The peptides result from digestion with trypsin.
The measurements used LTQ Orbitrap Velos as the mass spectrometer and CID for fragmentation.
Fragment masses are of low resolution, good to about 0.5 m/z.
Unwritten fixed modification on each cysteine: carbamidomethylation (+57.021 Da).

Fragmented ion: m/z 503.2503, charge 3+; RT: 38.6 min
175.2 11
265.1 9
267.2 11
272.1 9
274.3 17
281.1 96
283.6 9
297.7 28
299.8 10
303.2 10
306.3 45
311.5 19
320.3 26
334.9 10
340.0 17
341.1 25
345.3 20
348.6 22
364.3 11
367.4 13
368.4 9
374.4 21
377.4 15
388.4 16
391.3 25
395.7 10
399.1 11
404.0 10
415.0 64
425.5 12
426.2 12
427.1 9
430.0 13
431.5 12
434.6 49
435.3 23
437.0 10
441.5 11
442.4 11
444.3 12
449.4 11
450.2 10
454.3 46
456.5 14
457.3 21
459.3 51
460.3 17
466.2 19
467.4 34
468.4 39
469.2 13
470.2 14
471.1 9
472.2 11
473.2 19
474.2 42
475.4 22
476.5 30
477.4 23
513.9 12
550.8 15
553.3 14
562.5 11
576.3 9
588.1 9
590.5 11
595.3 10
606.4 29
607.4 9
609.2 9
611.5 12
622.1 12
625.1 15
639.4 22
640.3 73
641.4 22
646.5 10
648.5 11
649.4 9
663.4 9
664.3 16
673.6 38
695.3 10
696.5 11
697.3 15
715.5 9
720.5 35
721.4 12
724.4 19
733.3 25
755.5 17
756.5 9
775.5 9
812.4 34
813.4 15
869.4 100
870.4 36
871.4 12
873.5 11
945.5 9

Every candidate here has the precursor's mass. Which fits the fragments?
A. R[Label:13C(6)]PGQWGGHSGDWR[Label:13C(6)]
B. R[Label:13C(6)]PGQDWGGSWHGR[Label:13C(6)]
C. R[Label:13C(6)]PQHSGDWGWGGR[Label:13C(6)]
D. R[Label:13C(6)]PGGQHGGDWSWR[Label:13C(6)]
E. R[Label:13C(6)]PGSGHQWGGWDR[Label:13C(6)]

Answer: D, R[Label:13C(6)]PGGQHGGDWSWR[Label:13C(6)].

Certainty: almost certain
Assigned peaks: b6++ 320.3 | y2 367.4 | b8++ 377.4 | b9++ 434.6 | y3 454.3 | b6 639.4 | y4 640.3 | y4 iso1 641.4 | b12++ or y12-H2O++ 664.3 | y12++ 673.6 | y5 755.5 | y5 iso1 756.5 | y6 812.4 | y6 iso1 813.4 | y7 869.4 | y7 iso1 870.4